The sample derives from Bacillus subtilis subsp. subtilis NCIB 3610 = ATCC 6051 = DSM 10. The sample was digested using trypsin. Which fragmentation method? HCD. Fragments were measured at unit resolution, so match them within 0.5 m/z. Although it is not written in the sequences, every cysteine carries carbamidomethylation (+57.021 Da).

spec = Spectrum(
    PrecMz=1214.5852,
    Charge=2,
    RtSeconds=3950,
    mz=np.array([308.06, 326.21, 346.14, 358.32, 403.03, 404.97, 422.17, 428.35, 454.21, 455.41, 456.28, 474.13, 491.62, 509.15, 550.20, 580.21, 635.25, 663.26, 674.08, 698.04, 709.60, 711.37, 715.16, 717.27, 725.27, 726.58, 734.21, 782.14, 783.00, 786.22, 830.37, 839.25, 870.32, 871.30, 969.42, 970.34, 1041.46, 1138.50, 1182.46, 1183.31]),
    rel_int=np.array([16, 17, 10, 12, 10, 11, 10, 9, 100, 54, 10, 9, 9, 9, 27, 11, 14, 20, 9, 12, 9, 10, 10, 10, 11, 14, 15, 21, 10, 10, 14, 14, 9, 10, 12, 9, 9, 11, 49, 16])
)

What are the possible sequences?
1) M[Oxidation]CNQIAIAAGMIGVAEAMAYAQK - high

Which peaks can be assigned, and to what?
- y3, 346.14
- y4, 509.15
- y5, 580.21
- y6, 711.37
- y11, 1138.50
- b2, 308.06
- b3, 422.17
- b4, 550.20
- b5, 663.26
- b6, 734.21
- b3-NH3, 404.97
- b6-NH3, 717.27
- b7-NH3, 830.37
- a5, 635.25

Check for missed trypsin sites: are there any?
The peptide contains none.

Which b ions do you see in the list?
b2, b3, b4, b5 and b6.

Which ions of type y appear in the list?
y3, y4, y5, y6 and y11.

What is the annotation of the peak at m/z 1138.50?
You are looking at y11 at m/z 1138.50, which corresponds to the last 11 residues (GVAEAMAYAQK), charge 1+.